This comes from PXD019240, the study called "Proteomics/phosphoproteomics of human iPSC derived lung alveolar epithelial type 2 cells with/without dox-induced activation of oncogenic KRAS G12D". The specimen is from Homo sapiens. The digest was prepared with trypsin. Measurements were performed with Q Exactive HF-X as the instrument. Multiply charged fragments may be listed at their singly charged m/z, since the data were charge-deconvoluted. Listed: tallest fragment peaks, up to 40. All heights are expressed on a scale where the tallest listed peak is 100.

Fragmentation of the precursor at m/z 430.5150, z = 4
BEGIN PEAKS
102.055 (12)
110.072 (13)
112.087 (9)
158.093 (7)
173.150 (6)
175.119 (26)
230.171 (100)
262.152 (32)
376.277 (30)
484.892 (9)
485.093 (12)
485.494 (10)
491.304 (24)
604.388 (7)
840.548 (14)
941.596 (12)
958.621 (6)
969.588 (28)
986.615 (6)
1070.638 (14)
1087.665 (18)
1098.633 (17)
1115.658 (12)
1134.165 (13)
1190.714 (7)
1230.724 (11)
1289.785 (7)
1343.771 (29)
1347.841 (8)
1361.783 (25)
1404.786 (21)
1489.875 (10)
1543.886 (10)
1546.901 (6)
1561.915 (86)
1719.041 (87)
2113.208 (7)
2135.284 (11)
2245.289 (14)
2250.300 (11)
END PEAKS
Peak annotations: 102.055 [E immonium] | 112.087 [R-NH3 immonium] | 230.171 [whole tag] | 376.277 [y1] | 491.304 [y2] | 604.388 [y3] | 840.548 [b3-NH3] | 958.621 [a4] | 969.588 [b4-NH3] | 986.615 [b4] | 1087.665 [a5] | 1098.633 [b5-NH3] | 1115.658 [b5] | 1343.771 [b7] | 1719.041 [precursor]
Interpretation: [TMT6plex]-K[TMT6plex]NREELDK[TMT6plex] (prob. 0.99)
Modified residues: a TMT 6/10/11-plex tag on the N-terminus, a TMT 6/10/11-plex tag on K1 and a TMT 6/10/11-plex tag on K8
Chemical formula: C66[13C]12H134N17[15N]3O22
Calculated mass: 1718.0295 Da
Precursor error: +0.8 ppm
Explained intensity: 51%
Protein match: Keratin, type I cytoskeletal 18 (KRT18, P05783)
Protein positions: 262-269
Species: Homo sapiens
Precursor neutral mass: 1718.031 Da
Order taken from the database: K1-E4